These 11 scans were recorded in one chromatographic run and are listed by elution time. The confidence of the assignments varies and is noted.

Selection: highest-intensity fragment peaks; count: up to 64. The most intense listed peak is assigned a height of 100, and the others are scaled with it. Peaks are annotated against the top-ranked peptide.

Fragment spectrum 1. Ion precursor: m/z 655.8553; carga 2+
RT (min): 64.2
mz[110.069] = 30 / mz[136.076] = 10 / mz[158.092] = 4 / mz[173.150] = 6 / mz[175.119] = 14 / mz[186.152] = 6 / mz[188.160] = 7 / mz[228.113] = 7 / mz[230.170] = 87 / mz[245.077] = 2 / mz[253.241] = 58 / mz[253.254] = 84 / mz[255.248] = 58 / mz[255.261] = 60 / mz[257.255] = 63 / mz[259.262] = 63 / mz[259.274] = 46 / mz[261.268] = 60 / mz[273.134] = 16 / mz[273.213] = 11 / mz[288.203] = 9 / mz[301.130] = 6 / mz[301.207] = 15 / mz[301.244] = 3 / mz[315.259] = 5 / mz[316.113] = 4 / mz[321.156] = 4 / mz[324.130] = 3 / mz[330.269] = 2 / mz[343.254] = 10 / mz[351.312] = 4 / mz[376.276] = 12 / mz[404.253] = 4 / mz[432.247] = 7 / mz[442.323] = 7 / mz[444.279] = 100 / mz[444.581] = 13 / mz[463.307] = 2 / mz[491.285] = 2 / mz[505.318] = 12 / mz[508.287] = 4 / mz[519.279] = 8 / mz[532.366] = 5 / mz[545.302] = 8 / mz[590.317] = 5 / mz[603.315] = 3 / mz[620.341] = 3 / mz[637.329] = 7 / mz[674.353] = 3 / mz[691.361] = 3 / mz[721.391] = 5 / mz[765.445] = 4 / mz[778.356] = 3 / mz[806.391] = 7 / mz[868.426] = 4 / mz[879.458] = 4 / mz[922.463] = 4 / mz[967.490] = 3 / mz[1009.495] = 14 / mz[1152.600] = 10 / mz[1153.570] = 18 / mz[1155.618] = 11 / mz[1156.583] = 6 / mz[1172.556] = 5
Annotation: 376.276 y1 | 505.318 y2 | 620.341 y3 | 721.391 y4 | 879.458 y6 | 301.207 b1 | 432.247 b2 | 519.279 b3 | 590.317 b4 | 691.361 b5 | 806.391 b6 | 603.315 y3-NH3 | 273.213 a1 | 404.253 a2 | 491.285 a3 | 230.170 cleaved tag
Candidate sequences:
#1 (+229.16)-AMSATN(+0.98)EK(+229.16), highly likely, 90%
Calculated monoisotopic mass: 1309.6953 Da
Mass error: +0.5 ppm
Bonds covered: 7 of 7
Observed mass: 1309.696 Da
Residues whose order the peaks leave open: none

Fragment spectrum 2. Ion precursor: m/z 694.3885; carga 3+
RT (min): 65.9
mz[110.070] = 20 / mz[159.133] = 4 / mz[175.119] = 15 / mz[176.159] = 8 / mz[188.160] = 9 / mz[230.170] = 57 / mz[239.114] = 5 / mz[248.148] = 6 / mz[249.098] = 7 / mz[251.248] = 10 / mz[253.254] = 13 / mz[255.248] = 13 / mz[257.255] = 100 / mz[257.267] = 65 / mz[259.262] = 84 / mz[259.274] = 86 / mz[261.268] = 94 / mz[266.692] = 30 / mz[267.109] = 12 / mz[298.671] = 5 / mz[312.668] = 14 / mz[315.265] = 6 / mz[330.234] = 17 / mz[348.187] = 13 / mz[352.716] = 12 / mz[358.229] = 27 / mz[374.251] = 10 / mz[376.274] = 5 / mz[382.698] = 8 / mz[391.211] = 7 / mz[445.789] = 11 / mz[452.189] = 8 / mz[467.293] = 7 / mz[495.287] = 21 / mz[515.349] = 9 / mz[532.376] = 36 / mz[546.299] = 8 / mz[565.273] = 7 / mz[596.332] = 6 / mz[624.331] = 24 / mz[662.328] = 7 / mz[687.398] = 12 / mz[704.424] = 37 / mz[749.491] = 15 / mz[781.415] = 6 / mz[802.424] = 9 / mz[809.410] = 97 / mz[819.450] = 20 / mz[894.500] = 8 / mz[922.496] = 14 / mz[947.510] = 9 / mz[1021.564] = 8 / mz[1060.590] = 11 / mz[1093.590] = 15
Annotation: 175.119 y1 | 532.376 y2 | 266.692 y2^2+ | 704.424 y4 | 352.716 y4^2+ | 819.450 y5 | 947.510 y6 | 1060.590 y7 | 358.229 b1 | 495.287 b2 | 248.148 b2^2+ | 624.331 b3 | 312.668 b3^2+ | 348.187 b4^2+ | 809.410 b5 | 922.496 b6 | 1021.564 b7 | 515.349 y2-NH3 | 687.398 y4-NH3 | 802.424 y5-NH3 | 330.234 a1 | 467.293 a2 | 596.332 a3 | 781.415 a5 | 894.500 a6 | 239.114 HE-CO internal | 249.098 HE-H2O internal | 267.109 HE internal | 452.189 HEAN internal | 110.070 imm H | 230.170 cleaved tag
Candidate sequences:
#1 (+229.16)-QHEANIVLQN(+0.98)GDK(+229.16)R, almost certain, 99%
Calculated monoisotopic mass: 2080.1431 Da
Mass error: +0.3 ppm
Bonds covered: 12 of 13
Observed mass: 2080.144 Da
Residues whose order the peaks leave open: G11-D12

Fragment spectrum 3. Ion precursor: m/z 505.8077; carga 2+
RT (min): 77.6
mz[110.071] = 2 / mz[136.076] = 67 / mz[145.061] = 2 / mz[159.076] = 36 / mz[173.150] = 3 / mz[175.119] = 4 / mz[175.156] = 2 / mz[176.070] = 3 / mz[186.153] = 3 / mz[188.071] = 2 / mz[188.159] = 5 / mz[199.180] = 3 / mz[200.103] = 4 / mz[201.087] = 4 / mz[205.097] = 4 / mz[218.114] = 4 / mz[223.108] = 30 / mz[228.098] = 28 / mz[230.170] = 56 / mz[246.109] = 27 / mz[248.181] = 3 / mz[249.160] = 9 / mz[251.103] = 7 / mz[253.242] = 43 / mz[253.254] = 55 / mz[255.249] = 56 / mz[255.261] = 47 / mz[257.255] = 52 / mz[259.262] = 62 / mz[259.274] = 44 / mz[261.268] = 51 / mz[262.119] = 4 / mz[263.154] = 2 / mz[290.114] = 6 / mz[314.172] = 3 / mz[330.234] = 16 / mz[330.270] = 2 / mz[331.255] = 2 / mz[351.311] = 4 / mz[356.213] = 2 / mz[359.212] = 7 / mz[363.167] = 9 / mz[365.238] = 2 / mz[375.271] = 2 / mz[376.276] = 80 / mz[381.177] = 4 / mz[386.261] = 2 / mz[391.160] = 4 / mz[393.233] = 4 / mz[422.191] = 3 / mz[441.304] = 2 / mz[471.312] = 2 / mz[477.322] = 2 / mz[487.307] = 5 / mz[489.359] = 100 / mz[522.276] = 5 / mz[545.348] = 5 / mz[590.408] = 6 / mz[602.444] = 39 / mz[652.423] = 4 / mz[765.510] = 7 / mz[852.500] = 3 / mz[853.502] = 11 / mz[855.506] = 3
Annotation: 376.276 y1 | 489.359 y2 | 602.444 y3 | 765.510 y4 | 159.076 b2 | 246.109 b3 | 228.098 b3-H2O | 391.160 b4-H2O | 218.114 a3 | 136.076 imm Y | 230.170 cleaved tag
Candidate sequences:
#1 TGSYIIK(+229.16), highly likely, 95%
Calculated monoisotopic mass: 1009.6011 Da
Mass error: -0.2 ppm
Bonds covered: 5 of 6
Observed mass: 1009.601 Da
Residues whose order the peaks leave open: T1-G2

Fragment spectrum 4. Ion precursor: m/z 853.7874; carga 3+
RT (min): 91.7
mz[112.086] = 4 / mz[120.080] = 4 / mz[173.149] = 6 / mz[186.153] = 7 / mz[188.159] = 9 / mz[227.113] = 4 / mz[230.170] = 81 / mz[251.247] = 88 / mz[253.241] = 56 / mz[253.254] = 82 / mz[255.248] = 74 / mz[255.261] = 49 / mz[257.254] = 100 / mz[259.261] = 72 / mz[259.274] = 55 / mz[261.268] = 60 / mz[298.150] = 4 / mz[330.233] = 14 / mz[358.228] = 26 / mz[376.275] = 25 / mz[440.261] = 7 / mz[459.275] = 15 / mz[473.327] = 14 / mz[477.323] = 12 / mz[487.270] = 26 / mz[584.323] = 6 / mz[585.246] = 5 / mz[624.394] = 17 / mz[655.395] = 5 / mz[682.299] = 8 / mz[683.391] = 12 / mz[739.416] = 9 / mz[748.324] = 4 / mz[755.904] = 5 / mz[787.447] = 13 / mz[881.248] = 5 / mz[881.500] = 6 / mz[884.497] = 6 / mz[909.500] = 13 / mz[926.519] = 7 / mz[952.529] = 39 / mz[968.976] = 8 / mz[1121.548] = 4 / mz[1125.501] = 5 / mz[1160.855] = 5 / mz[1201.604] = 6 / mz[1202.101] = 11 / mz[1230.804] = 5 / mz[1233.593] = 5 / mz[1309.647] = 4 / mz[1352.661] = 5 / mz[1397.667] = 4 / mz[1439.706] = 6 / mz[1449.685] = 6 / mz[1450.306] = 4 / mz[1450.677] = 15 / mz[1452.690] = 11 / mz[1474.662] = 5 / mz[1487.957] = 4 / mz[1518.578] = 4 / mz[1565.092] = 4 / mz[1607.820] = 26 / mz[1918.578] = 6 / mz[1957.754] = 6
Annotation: 376.275 y1 | 477.323 y2 | 624.394 y3 | 739.416 y4 | 952.529 y7 | 358.228 b1 | 487.270 b2 | 584.323 b3 | 683.391 b4 | 926.519 b6 | 1607.820 b13 | 909.500 b6-NH3 | 330.233 a1 | 459.275 a2 | 655.395 a4 | 440.261 PVSR internal | 585.246 PPTSSN(+0.98) internal | 112.086 imm R-NH3 | 120.080 imm F | 230.170 cleaved tag
Candidate sequences:
#1 (+229.16)-QEPVSRPPPTSSN(+0.98)GGVDFTK(+229.16), highly likely, 95%
Calculated monoisotopic mass: 2558.3382 Da
Mass error: +0.8 ppm
Bonds covered: 10 of 19
Observed mass: 2558.340 Da
Residues whose order the peaks leave open: S5-R6, P7-N13, G14-V16

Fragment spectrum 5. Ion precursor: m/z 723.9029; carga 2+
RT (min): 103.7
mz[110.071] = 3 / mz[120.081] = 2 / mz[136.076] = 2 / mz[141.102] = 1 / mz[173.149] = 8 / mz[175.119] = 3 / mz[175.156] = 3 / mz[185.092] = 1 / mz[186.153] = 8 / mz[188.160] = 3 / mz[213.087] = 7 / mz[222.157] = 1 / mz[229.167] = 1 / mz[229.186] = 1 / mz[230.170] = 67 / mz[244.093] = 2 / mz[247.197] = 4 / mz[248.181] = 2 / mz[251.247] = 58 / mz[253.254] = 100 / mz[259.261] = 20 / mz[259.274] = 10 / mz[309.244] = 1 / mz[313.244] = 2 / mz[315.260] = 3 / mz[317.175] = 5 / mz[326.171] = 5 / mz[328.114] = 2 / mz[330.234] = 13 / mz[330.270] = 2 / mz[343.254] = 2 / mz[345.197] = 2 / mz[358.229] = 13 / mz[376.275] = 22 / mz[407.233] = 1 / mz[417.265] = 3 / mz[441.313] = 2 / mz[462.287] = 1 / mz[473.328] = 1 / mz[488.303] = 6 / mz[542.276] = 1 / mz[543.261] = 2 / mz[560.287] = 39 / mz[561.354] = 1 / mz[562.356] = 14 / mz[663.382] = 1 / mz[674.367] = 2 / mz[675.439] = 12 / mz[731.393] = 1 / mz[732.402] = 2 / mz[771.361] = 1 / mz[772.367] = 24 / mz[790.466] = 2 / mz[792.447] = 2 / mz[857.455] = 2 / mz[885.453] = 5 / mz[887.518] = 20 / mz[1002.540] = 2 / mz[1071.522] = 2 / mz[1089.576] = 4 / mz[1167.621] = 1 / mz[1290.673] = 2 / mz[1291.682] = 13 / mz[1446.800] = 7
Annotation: 376.275 y1 | 562.356 y2 | 675.439 y3 | 790.466 y4 | 887.518 y5 | 1002.540 y6 | 1089.576 y7 | 358.229 b1 | 560.287 b3 | 772.367 b5 | 885.453 b6 | 1071.522 b7 | 542.276 b3-H2O | 543.261 b3-NH3 | 330.234 a1 | 417.265 a2 | 857.455 a6 | 1446.800 parent | 326.171 PDL internal | 328.114 DPD internal | 230.170 cleaved tag
Candidate sequences:
#1 (+229.16)-QSDPDLWK(+229.16), almost certain, 99%
Calculated monoisotopic mass: 1445.7920 Da
Mass error: -0.5 ppm
Bonds covered: 7 of 7
Observed mass: 1445.791 Da
Residues whose order the peaks leave open: none

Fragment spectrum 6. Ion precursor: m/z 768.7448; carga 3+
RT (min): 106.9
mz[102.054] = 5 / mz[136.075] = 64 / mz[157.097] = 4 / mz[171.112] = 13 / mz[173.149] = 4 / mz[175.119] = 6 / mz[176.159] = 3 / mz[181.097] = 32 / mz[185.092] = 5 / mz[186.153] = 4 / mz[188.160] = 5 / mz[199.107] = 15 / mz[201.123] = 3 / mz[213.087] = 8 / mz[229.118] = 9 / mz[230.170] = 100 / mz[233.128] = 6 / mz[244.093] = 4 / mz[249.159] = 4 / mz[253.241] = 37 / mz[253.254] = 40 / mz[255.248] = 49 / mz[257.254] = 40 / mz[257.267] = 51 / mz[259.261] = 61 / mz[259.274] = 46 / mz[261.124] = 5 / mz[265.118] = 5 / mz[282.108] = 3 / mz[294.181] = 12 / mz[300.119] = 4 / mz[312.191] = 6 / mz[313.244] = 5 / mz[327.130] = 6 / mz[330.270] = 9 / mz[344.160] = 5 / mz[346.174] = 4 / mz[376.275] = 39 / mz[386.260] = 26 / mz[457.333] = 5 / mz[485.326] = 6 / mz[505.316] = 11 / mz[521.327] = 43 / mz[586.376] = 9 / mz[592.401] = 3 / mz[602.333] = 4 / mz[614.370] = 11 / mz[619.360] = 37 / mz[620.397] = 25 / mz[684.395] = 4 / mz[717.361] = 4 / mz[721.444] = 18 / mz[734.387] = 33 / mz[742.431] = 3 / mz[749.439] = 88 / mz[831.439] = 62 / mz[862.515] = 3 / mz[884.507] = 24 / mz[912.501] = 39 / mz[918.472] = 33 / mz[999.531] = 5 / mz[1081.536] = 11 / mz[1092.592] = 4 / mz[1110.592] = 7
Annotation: 376.275 y1 | 505.316 y2 | 619.360 y3 | 734.387 y4 | 831.439 y5 | 918.472 y6 | 1081.536 y7 | 521.327 b2 | 620.397 b3 | 749.439 b4 | 912.501 b5 | 1110.592 b7 | 602.333 y3-NH3 | 717.361 y4-NH3 | 1092.592 b7-H2O | 592.401 a3 | 721.444 a4 | 884.507 a5 | 157.097 SP-CO internal | 171.112 PT-CO internal | 181.097 PT-H2O internal | 185.092 SP internal | 199.107 PT internal | 201.123 VE-CO internal | 213.087 PD internal | 229.118 VE internal | 233.128 YP-CO internal | 244.093 NE internal | 261.124 YP internal | 282.108 SPD-H2O internal | 294.181 PTL-H2O internal | 300.119 SPD internal | 312.191 PTL internal | 327.130 PDN internal | 457.333 K(+229.16)V internal | 586.376 K(+229.16)VE internal | 102.054 imm E | 136.075 imm Y | 230.170 cleaved tag
Candidate sequences:
#1 YK(+229.16)VEYPTLYSPDNEK(+229.16), almost certain, 99%
Calculated monoisotopic mass: 2303.2091 Da
Mass error: +1.5 ppm
Bonds covered: 12 of 14
Observed mass: 2303.213 Da
Residues whose order the peaks leave open: Y1-K2, P6-T7

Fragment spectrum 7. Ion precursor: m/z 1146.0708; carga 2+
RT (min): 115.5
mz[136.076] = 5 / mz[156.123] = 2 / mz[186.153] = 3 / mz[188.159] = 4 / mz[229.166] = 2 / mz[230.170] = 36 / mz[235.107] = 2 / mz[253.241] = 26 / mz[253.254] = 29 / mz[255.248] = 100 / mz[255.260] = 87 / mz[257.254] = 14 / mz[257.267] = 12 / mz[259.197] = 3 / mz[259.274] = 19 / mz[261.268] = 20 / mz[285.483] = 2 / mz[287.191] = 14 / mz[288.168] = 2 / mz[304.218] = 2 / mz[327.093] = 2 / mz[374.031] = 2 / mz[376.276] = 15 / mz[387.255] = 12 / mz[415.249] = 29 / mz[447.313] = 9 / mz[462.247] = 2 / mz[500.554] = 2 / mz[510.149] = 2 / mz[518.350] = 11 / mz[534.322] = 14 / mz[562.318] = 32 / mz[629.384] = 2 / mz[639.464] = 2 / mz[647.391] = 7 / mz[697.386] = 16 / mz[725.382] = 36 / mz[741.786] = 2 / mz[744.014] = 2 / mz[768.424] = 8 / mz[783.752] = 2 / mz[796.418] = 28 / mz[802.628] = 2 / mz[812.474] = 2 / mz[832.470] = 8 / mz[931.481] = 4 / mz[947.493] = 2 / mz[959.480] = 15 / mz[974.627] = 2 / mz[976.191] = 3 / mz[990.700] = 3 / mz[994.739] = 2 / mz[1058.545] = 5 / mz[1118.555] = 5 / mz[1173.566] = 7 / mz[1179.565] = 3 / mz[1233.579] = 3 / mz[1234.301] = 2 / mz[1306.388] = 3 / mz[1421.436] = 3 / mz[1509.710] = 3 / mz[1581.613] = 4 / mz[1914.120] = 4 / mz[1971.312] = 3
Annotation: no assignments
Candidate sequences: unidentified
Observed mass: 2290.127 Da

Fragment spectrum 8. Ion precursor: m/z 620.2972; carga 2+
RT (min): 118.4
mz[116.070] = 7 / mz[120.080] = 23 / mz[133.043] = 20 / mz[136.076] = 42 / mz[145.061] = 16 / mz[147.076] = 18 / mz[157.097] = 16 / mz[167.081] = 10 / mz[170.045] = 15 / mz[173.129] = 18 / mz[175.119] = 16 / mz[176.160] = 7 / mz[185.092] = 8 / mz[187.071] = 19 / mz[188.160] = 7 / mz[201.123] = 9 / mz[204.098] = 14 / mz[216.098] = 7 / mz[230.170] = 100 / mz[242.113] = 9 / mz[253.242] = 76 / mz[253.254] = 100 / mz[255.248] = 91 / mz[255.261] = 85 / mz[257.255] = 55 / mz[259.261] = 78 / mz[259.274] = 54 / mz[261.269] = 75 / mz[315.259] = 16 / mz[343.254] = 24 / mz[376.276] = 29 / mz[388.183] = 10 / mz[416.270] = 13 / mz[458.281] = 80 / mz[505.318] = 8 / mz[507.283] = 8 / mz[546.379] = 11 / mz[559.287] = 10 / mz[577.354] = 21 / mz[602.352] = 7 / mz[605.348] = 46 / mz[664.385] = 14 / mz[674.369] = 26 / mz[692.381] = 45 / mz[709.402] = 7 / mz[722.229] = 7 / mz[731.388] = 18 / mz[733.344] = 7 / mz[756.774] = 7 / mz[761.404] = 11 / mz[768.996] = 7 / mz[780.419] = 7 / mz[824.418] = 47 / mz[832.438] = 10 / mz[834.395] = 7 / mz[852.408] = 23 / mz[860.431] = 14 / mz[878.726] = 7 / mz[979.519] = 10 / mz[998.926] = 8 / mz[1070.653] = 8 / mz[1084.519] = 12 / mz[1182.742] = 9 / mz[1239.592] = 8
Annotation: 147.076 y1 | 204.098 y2 | 388.183 y4 | 343.254 b1 | 458.281 b2 | 605.348 b3 | 692.381 b4 | 852.408 b5 | 187.071 y2-NH3 | 674.369 b4-H2O | 834.395 b5-H2O | 315.259 a1 | 577.354 a3 | 664.385 a4 | 824.418 a5 | 1239.592 parent | 242.113 PSG internal | 120.080 imm F | 133.043 imm C(cam) | 230.170 cleaved tag
Candidate sequences:
#1 (+229.16)-IDFSC(+57.02)PSGQ, almost certain, 99%
Calculated monoisotopic mass: 1238.5804 Da
Mass error: -0.5 ppm
Bonds covered: 7 of 8
Observed mass: 1238.580 Da
Residues whose order the peaks leave open: P6-S7

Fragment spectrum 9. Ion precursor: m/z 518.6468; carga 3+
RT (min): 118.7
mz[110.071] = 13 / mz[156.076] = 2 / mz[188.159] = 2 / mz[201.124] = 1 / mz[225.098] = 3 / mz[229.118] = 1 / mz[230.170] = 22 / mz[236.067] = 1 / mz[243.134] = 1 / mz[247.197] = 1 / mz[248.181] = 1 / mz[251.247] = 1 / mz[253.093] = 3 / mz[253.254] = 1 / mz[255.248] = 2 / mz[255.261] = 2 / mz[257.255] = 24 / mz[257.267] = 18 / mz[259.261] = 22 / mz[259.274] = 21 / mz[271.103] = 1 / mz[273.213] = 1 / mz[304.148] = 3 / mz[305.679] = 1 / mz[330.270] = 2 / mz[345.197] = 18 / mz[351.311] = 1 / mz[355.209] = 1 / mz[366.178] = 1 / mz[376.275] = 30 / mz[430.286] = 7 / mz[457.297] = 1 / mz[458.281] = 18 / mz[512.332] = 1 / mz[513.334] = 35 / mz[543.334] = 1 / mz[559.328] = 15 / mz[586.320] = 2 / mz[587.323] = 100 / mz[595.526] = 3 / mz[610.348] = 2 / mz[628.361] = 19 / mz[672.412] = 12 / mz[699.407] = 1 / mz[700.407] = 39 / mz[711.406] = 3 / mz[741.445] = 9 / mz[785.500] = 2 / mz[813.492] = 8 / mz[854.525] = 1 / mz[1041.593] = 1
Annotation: 376.275 y1 | 513.334 y2 | 628.361 y3 | 741.445 y4 | 854.525 y5 | 345.197 b1 | 458.281 b2 | 587.323 b3 | 700.407 b4 | 813.492 b5 | 1041.593 b7 | 610.348 y3-H2O | 305.679 y3-H2O^2+ | 430.286 a2 | 559.328 a3 | 672.412 a4 | 785.500 a5 | 201.124 ID-CO internal | 225.098 DH-CO internal | 229.118 ID internal | 243.134 IE internal | 253.093 DH internal | 366.178 IDH internal | 110.071 imm H | 230.170 cleaved tag
Candidate sequences:
#1 (+229.16)-DIEIIIDHK(+229.16), almost certain, 99%
Calculated monoisotopic mass: 1552.9230 Da
Mass error: -2.9 ppm
Bonds covered: 8 of 8
Observed mass: 1552.919 Da
Residues whose order the peaks leave open: none

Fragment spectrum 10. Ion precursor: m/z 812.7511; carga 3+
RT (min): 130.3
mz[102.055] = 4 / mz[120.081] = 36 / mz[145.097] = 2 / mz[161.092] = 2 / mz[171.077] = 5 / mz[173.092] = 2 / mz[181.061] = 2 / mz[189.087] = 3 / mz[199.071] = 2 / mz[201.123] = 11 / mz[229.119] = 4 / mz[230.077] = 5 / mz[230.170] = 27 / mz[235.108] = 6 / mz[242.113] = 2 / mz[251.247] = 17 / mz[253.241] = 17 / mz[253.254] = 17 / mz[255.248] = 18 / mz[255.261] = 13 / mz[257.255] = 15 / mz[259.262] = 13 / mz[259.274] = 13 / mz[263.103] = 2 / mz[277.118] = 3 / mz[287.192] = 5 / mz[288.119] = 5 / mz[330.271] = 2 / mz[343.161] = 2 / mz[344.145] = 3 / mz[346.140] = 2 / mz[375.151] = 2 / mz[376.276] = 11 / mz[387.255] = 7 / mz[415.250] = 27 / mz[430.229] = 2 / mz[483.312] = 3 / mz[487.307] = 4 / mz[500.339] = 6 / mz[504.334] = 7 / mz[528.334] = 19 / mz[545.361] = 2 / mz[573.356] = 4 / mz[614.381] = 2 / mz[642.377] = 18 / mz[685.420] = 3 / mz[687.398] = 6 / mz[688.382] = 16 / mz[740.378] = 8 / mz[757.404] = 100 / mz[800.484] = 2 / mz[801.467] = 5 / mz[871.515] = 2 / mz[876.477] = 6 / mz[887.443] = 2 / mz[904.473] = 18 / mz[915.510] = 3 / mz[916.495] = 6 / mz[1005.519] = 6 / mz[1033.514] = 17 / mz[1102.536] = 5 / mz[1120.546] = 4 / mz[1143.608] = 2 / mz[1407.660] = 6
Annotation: 376.276 y1 | 504.334 y2 | 688.382 y4 | 801.467 y5 | 916.495 y6 | 287.192 b1 | 415.250 b2 | 528.334 b3 | 642.377 b4 | 757.404 b5 | 904.473 b6 | 1033.514 b7 | 1120.546 b8 | 1407.660 b11 | 487.307 y2-NH3 | 573.356 y3-H2O | 740.378 b5-NH3 | 887.443 b6-NH3 | 1102.536 b8-H2O | 387.255 a2 | 500.339 a3 | 614.381 a4 | 876.477 a6 | 1005.519 a7 | 145.097 TA-CO internal | 161.092 ST-CO internal | 171.077 ST-H2O internal | 173.092 TA internal | 189.087 ST internal | 201.123 DI-CO internal | 229.119 DI internal | 230.077 ND internal | 235.108 DF-CO internal | 263.103 DF internal | 277.118 FE internal | 288.119 TAD internal | 343.161 LND internal | 344.145 DID internal | 375.151 STAD internal | 102.055 imm E | 120.081 imm F | 230.170 cleaved tag
Candidate sequences:
#1 (+229.16)-GQLNDFESTADIDIN(-17.03)SQK(+229.16), more likely than not, 75%
Observed mass: 2435.231 Da

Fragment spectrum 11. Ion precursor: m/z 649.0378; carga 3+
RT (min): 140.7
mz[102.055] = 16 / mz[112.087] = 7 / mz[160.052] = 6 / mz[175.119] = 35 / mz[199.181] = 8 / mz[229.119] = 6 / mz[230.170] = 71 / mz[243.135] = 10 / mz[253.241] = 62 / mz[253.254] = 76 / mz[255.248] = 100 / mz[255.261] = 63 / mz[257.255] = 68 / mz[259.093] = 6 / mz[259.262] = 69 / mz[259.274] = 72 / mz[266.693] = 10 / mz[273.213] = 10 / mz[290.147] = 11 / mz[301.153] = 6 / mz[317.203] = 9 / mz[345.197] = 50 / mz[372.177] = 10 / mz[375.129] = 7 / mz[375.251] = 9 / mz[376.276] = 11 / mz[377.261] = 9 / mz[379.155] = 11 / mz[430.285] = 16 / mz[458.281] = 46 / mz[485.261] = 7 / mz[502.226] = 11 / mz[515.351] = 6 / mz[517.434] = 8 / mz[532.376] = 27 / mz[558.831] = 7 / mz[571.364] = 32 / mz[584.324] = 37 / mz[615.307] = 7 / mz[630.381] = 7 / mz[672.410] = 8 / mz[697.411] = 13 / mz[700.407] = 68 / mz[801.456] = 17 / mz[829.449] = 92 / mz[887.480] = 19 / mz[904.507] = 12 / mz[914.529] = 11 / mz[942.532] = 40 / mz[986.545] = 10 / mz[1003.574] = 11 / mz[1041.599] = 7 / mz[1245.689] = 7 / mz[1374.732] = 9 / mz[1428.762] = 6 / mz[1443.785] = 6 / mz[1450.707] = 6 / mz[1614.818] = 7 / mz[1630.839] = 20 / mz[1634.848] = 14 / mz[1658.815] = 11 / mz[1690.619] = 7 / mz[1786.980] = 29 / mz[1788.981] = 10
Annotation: 175.119 y1 | 532.376 y2 | 266.693 y2^2+ | 904.507 y5 | 1003.574 y6 | 558.831 y7^2+ | 1245.689 y8 | 1374.732 y9 | 345.197 b1 | 458.281 b2 | 571.364 b3 | 700.407 b4 | 829.449 b5 | 942.532 b6 | 1041.599 b7 | 515.351 y2-NH3 | 630.381 y3-NH3 | 887.480 y5-NH3 | 986.545 y6-NH3 | 317.203 a1 | 430.285 a2 | 672.410 a4 | 801.456 a5 | 372.177 IEE internal | 485.261 LIEE internal | 102.055 imm E | 112.087 imm R-NH3 | 230.170 cleaved tag
Candidate sequences:
#1 (+229.16)-DLIEELVQEN(+0.98)K(+229.16)R, almost certain, 99%
Calculated monoisotopic mass: 1944.0934 Da
Mass error: -0.9 ppm
Bonds covered: 9 of 11
Observed mass: 1944.092 Da
Residues whose order the peaks leave open: Q8-N10

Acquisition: The sample originates from Mytilus galloprovincialis. Recorded for this sample: material: oocytes; multiplexed conditions: seawater control, DMSO 1.5 M, ethylene glycol 1.5 M, each cryoprotectant with flash freezing or monitored slow freezing; fraction: 3. For digestion, trypsin was used. Which instrument? LTQ Orbitrap Elite.